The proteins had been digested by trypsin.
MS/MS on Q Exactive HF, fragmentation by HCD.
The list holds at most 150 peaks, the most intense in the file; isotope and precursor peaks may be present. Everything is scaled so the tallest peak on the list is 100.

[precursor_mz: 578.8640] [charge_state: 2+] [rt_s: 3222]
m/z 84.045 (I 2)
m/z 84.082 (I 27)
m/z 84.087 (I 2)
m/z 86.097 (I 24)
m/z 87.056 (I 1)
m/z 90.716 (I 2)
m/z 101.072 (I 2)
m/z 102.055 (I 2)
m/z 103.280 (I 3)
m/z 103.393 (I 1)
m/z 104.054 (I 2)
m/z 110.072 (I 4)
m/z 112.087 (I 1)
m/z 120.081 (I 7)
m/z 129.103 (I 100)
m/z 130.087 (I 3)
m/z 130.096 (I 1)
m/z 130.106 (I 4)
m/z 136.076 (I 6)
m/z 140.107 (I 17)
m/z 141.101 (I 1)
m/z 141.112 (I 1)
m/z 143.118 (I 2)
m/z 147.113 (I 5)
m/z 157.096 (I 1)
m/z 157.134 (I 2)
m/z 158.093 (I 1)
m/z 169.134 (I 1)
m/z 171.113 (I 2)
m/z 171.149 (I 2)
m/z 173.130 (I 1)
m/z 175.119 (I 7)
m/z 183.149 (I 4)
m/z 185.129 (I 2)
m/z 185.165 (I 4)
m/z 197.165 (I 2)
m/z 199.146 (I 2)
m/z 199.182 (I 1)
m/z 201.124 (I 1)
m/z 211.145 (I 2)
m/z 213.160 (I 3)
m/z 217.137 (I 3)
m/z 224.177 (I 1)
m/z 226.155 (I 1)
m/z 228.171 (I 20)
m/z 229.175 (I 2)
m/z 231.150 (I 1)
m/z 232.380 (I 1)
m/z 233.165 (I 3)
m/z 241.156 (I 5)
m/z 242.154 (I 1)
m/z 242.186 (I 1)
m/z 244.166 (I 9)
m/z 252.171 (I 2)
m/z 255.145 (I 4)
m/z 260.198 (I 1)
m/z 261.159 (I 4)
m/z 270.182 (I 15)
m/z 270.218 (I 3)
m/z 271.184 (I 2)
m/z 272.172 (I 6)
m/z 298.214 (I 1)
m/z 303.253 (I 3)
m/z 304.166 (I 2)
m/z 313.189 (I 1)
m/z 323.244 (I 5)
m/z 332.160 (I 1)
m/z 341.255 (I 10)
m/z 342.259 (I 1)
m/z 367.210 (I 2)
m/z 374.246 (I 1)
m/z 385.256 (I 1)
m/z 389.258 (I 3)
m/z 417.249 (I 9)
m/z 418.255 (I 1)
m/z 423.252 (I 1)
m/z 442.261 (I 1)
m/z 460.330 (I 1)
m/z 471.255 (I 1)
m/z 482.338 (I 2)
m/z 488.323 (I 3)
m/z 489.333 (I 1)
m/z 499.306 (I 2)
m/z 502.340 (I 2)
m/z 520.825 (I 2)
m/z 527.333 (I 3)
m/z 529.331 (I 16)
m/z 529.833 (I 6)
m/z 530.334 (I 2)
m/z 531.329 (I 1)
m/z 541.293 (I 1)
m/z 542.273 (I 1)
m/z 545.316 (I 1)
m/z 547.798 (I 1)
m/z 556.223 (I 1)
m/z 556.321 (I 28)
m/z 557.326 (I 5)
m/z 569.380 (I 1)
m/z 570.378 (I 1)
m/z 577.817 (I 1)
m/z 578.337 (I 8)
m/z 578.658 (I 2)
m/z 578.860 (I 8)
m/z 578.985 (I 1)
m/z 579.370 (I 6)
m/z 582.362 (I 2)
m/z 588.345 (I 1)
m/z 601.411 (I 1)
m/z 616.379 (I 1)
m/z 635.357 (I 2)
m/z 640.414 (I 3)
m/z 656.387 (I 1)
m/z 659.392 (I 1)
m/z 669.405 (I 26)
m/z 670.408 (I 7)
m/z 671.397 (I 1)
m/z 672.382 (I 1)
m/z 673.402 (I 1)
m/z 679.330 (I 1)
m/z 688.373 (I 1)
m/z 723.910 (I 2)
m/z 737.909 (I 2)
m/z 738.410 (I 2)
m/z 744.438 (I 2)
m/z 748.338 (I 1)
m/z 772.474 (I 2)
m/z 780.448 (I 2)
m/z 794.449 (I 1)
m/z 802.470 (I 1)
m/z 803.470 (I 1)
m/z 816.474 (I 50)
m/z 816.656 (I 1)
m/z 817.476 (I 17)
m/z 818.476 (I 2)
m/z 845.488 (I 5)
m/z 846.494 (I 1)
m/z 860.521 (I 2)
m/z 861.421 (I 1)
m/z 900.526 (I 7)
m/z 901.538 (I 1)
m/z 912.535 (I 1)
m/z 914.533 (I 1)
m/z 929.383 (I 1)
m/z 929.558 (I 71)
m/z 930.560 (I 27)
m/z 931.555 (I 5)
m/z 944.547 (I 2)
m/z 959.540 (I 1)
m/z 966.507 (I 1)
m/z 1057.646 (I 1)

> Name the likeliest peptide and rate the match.
VKLFIGNLPR - 99%

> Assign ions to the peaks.
Imm-K-17 at 84.082, Imm-L/I at 86.097, Imm-N at 87.056, Imm-R-17 at 112.087, Imm-F at 120.081, internal IG-28 at 143.118, y1-17 at 158.093, internal IG at 171.113, y1 at 175.119, b2-17 at 211.145, b2 at 228.171, b2 13C at 229.175, internal LF-28 at 233.165, internal KL at 242.186, y2-17 at 255.145, internal LF at 261.159, y2 at 272.172, b3-18 at 323.244, b3 at 341.255, b3 13C at 342.259, internal LFI at 374.246, y3 at 385.256, internal KLF at 389.258, a4 at 460.330, b4 at 488.323, internal KLFI at 502.340, y9^2 at 529.331, y9^2 13C at 529.833, y9^2 13C2 at 530.334, y5 at 556.321, y5 13C at 557.326, b5 at 601.411, b6-18 at 640.414, y6 at 669.405, y6 13C at 670.408, b7 at 772.474, y7 at 816.474, y7 13C at 817.476, y7 13C2 at 818.476, y8-17 at 912.535, y8 at 929.558, y8 13C at 930.560, y8 13C2 at 931.555, y9 at 1057.646

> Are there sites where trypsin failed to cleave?
1 missed: after K2.